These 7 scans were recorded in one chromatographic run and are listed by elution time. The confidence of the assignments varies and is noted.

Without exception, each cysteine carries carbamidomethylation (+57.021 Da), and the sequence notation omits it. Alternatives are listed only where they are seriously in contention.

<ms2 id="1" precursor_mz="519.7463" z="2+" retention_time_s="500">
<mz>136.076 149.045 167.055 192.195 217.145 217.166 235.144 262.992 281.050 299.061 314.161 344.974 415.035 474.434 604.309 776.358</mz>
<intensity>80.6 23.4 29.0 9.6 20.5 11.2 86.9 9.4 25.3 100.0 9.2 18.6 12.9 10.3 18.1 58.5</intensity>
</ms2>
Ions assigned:
y5: 604.309
y7: 776.358
a2: 235.144
Imm-Y: 136.076
Interpretation: YVGDEAQTR
How sure: fairly confident

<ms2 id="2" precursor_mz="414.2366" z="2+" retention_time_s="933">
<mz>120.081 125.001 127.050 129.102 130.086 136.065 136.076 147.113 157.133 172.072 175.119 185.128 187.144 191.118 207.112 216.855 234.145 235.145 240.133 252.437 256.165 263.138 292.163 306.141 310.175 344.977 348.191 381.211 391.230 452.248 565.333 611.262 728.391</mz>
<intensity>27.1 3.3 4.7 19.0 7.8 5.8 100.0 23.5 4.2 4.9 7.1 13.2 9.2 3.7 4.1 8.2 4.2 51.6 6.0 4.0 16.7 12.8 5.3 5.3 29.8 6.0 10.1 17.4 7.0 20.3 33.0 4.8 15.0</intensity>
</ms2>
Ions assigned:
y1: 147.113
y2: 310.175
y3: 381.211
y4: 452.248
y5: 565.333
y6: 728.391
b2: 263.138
y1-H2O: 129.102
y1-NH3: 130.086
y2-H2O: 292.163
a2: 235.145
int LA-CO: 157.133
int LA: 185.128
int LAA: 256.165
int AAY: 306.141
int YLA: 348.191
Imm-Y: 136.076
Interpretation: VYLAAYK
How sure: confident

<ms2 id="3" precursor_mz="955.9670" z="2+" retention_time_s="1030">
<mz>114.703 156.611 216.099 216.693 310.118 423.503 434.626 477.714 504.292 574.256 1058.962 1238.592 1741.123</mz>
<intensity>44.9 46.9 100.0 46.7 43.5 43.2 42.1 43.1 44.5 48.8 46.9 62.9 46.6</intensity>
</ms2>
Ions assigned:
y10: 1238.592
b2: 216.099
b5: 574.256
Interpretation: SQLNMVYTDKNNNELK
How sure: tentative

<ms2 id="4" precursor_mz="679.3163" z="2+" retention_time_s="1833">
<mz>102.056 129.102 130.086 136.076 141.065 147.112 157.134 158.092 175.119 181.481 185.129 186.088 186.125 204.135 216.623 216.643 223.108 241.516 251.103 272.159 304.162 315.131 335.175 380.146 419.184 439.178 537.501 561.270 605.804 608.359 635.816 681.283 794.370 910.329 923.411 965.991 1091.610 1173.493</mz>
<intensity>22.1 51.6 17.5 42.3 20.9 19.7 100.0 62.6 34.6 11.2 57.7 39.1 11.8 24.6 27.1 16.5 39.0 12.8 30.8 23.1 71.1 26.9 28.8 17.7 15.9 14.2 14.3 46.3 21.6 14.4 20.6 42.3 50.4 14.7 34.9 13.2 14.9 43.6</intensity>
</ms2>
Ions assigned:
y1: 175.119
y2: 304.162
y3: 419.184
y5: 681.283
y6: 794.370
y7: 923.411
y9: 1173.493
b2: 185.129
b3: 272.159
y1-NH3: 158.092
a2: 157.134
int SY-CO: 223.108
int SY: 251.103
int SYE: 380.146
Imm-E: 102.056
Imm-Y: 136.076
Interpretation: ALSYELFDDER
How sure: confident

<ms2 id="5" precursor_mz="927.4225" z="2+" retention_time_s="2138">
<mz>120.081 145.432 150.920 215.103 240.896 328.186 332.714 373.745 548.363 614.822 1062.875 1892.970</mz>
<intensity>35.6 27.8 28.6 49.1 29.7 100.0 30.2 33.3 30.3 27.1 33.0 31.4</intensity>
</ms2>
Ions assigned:
b2: 215.103
b3: 328.186
Imm-F: 120.081
Interpretation: DVIFFPAM(ox)KPDDQNSN
How sure: tentative

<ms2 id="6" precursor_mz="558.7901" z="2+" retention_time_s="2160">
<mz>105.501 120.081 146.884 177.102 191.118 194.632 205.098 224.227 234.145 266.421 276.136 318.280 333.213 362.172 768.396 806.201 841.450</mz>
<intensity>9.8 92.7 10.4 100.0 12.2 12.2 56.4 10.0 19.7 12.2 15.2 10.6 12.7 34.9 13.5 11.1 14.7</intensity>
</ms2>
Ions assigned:
y2: 234.145
y3: 333.213
y7: 841.450
b2: 205.098
b3: 276.136
a2: 177.102
int FVD: 362.172
Imm-F: 120.081
Interpretation: GFAFVDFVSK
How sure: fairly confident

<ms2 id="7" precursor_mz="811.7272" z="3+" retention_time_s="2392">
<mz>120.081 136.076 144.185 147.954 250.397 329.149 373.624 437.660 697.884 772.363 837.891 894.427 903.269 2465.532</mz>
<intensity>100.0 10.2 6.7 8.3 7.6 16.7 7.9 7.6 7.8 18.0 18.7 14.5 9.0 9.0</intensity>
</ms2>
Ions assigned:
y2: 329.149
b15 2+: 772.363
b16 2+: 837.891
b17 2+: 894.427
Imm-F: 120.081
Imm-Y: 136.076
Interpretation: GIIDHNEAINHNTGGMILGFFY
How sure: tentative

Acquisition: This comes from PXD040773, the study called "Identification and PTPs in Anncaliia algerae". The sample under study is from Anncaliia algerae. Digestion was done with trypsin. Fragmentation was carried out by HCD, with Q Exactive HF as the instrument.